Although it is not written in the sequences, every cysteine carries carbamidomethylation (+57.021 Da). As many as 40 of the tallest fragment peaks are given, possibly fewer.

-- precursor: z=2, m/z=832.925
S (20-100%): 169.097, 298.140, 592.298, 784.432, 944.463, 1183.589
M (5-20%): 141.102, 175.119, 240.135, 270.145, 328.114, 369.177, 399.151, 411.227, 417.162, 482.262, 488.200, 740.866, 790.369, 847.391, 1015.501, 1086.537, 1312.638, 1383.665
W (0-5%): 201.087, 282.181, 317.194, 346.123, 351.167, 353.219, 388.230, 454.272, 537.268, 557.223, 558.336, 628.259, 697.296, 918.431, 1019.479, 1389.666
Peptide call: LAPAEPAACPEAVAAAR - near certain
PTMs: only the fixed ones; Elemental formula: C71H117N21O23S; Monoisotopic mass: 1663.8352 Da; Explained intensity: 80%; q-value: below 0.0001; Protein: Putative gluconeogenesis factor (FRAAL4591, Q0RH02); Protein positions: 228-244; Organism: Frankia alni; Measured neutral mass: 1663.835 Da
Annotation: 175.119 y1; 317.194 y3; 388.230 y4; 558.336 y6; 784.432 y8; 944.463 y9; 1015.501 y10; 1086.537 y11; 1183.589 y12; 592.298 y12++; 1312.638 y13; 1383.665 y14; 740.866 y15++; 282.181 b3; 353.219 b4; 482.262 b5; 141.102 internal-AP-CO; 169.097 internal-AP; 201.087 internal-AE; 240.135 internal-APA; 298.140 internal-PAE; 369.177 internal-APAE; 537.268 internal-PAEPAA

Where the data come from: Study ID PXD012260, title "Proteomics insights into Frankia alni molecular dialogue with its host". Sampled organism(s): Frankia alni ACN14a. Conditions of this sample: strain: ACN14a. For digestion, trypsin was used. Spectrometer: Q Exactive.